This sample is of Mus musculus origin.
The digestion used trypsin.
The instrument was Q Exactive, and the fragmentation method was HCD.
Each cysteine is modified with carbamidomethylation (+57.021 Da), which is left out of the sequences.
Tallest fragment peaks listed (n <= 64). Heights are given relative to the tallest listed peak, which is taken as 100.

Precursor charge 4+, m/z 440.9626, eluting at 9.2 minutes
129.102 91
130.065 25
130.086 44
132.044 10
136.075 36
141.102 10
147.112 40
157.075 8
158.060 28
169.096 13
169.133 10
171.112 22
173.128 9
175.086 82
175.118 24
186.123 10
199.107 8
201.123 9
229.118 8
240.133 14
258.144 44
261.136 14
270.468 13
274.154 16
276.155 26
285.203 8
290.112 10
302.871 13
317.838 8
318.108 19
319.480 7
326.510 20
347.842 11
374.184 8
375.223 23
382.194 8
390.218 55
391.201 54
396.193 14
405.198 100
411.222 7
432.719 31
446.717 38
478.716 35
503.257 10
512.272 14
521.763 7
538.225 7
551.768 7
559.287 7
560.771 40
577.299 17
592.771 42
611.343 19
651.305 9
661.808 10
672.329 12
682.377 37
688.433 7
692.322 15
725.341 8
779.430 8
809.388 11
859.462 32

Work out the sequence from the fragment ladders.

The precursor ion (m/z 440.9626, charge 4+) has a neutral mass of 1759.821 Da.

The y ions, taken from the C-terminus, build up from water plus a proton (19.018):
y1 147.112: +128.094 = K
y2 276.155: +129.043 = E
y3 375.223: +99.068 = V
y 577.299: +202.076 = a gap that fits A + M, or D + S, or T + T (order open)
y 692.322: +115.023 = D
Last y ion to MH+: 1068.51 = residues not identified by this step

b ions in order from the N-terminus, measured from a proton (1.007):
b2 285.203: +284.196 = a gap that fits K + R (order open)
b 672.329: +387.126 = residues not identified by this step
b 809.388: +137.059 = H

b 809.388 plus y 692.322 differs from the neutral mass plus two protons by 260.13 = a gap that fits L/I + M(+15.99), or P + Y (order open)

These singly charged ions give only part of the sequence: <gap 284.196><gap 387.126>H<gap 260.13>D<gap 202.076>VEK.

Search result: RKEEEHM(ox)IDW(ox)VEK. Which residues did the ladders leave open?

The gap of 284.196 is RK, calculated 284.196.
The gap of 387.126 is EEE, calculated 387.128.
The gap of 260.13 is M(ox)I, calculated 260.119.
The gap of 202.076 is W(ox), calculated 202.074.
Its calculated mass is 1759.820 Da, and the precursor gives 1759.821.

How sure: 0.90
Fragment annotation:
129.102,y1-H2O
130.086,y1-NH3
147.112,y1
258.144,y2-H2O
270.468,b6+++
276.155,y2
285.203,b2
319.480,b7+++
375.223,y3
396.193,b6-H2O++
405.198,b6++
478.716,b7++
559.287,y4-H2O
577.299,y4
592.771,b9++
672.329,b5
692.322,y5
809.388,b6